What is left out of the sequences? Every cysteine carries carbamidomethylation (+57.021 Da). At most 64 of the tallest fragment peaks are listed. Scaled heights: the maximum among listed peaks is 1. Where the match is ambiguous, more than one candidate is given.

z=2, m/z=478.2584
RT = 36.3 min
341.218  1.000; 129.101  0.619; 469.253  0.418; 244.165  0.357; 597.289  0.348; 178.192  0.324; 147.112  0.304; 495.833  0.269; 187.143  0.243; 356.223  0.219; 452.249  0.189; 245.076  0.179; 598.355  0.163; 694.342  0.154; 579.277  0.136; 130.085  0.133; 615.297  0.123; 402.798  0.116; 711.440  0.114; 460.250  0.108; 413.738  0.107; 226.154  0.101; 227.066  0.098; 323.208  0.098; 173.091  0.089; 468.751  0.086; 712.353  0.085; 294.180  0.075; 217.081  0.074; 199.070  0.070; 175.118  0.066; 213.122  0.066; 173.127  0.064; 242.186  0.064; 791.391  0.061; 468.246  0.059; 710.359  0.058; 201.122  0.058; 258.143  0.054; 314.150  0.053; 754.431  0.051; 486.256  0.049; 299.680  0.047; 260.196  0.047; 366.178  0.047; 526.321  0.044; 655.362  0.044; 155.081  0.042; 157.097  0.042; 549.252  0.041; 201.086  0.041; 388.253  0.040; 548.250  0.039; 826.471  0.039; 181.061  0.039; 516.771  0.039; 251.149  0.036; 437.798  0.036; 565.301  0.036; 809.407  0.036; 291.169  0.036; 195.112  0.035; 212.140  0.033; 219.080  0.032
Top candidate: EDLKEPPK
Confidence: 99%
Close rivals: nothing close
Molecular formula: C42H70N10O15; Monoisotopic mass: 954.5022 Da; Mass error: +0.0 ppm; Explained intensity: 67%; Bond coverage: 7 of 7; Neutral mass: 954.502 Da; Order not shown by the fragments: none
Assignments:
341.218  1.000 "y3"; 129.101  0.619 "y1-H2O"; 469.253  0.418 "p-H2O 2+"; 244.165  0.357 "y2"; 597.289  0.348 "b5-H2O"; 178.192  0.324 "?"; 147.112  0.304 "y1"; 495.833  0.269 "?"; 187.143  0.243 "?"; 356.223  0.219 "y6 2+"; 452.249  0.189 "y4-H2O"; 245.076  0.179 "b2"; 598.355  0.163 "y5"; 694.342  0.154 "b6-H2O"; 579.277  0.136 "?"; 130.085  0.133 "y1-NH3"; 615.297  0.123 "b5"; 402.798  0.116 "?"; 711.440  0.114 "y6"; 460.250  0.108 "?"; 413.738  0.107 "y7 2+"; 226.154  0.101 "y2-H2O"; 227.066  0.098 "b2-H2O"; 323.208  0.098 "y3-H2O"; 173.091  0.089 "?"; 468.751  0.086 "?"; 712.353  0.085 "b6"; 294.180  0.075 "?"; 217.081  0.074 "a2"; 199.070  0.070 "?"; 175.118  0.066 "?"; 213.122  0.066 "?"; 173.127  0.064 "?"; 242.186  0.064 "int. LK"; 791.391  0.061 "b7-H2O"; 468.246  0.059 "b4-H2O"; 710.359  0.058 "?"; 201.122  0.058 "?"; 258.143  0.054 "int. KE"; 314.150  0.053 "?"; 754.431  0.051 "?"; 486.256  0.049 "b4"; 299.680  0.047 "y5 2+"; 260.196  0.047 "?"; 366.178  0.047 "?"; 526.321  0.044 "?"; 655.362  0.044 "?"; 155.081  0.042 "?"; 157.097  0.042 "?"; 549.252  0.041 "?"; 201.086  0.041 "?"; 388.253  0.040 "?"; 548.250  0.039 "?"; 826.471  0.039 "y7"; 181.061  0.039 "?"; 516.771  0.039 "?"; 251.149  0.036 "?"; 437.798  0.036 "?"; 565.301  0.036 "?"; 809.407  0.036 "b7"; 291.169  0.036 "y5-NH3 2+"; 195.112  0.035 "int. PP"; 212.140  0.033 "?"; 219.080  0.032 "?"

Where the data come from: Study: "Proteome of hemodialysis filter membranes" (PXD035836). Species: Homo sapiens. Recorded for this sample: material: hemodialysis membrane eluate; clinical group: end stage renal disease; treatment: hemodialysis; extract: chaotropic buffer elution; method: Orbitrap Fusion Lumos. Protein cleavage by trypsin. Peptide fragmentation: HCD.